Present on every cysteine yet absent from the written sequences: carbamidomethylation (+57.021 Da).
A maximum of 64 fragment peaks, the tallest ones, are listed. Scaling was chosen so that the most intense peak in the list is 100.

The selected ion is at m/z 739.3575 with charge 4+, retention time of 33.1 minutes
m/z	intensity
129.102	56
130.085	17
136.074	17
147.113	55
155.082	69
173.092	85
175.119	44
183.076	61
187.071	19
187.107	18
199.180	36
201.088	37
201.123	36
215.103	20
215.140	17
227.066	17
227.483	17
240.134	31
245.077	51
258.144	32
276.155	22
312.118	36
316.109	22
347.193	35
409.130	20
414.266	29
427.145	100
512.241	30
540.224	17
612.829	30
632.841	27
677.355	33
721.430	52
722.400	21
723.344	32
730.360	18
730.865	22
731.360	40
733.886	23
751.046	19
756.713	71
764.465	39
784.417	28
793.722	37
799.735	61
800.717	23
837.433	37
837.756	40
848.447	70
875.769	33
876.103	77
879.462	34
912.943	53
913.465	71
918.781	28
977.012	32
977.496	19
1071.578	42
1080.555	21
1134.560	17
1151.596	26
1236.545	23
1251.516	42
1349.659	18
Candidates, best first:
1. EAEDLEGEEKEGATLEGERPLPVEAEK: 0.99
Modified residues: none | Molecular formula: C124H200N32O51 | Matched intensity: 52% | Cleavages seen: 14 of 26 | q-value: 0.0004 | Protein: Hepatoma-derived growth factor (HDGF, Q9XSK7) | Protein positions: 171-197 | Organism: Bos taurus | Neutral mass: 2953.401 Da | Order taken from the database: E1-A2, G7-E9, K10-E11, G12-A13, G17-E24
Fragment assignments: 129.102 = y1-H2O, 130.085 = y1-NH3, 147.113 = y1, 173.092 = a2, 183.076 = b2-H2O, 187.071 = int(EG), 201.088 = b2, 215.140 = int(TL), 227.066 = int(ED-H2O), 245.077 = int(ED), 258.144 = y2-H2O, 276.155 = y2, 312.118 = b3-H2O, 347.193 = y3, 427.145 = b4-H2O, 540.224 = b5-H2O, 612.829 = y11 2+, 677.355 = y12 2+, 733.886 = y13 2+, 756.713 = y21 3+, 784.417 = y14 2+, 799.735 = y22 3+, 837.433 = y23 3+, 848.447 = y16 2+, 875.769 = y24 3+, 876.103 = y24 3+ isotope, 918.781 = y25 3+, 977.012 = y18 2+, 1134.560 = y21 2+

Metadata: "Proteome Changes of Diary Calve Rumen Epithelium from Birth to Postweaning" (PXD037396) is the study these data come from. The sample originates from Bos taurus. Experimental condition: strain: Holstein; material: rumen epithelium. Protein cleavage by trypsin. Peptides were fragmented with HCD and the spectra were recorded on Q Exactive HF.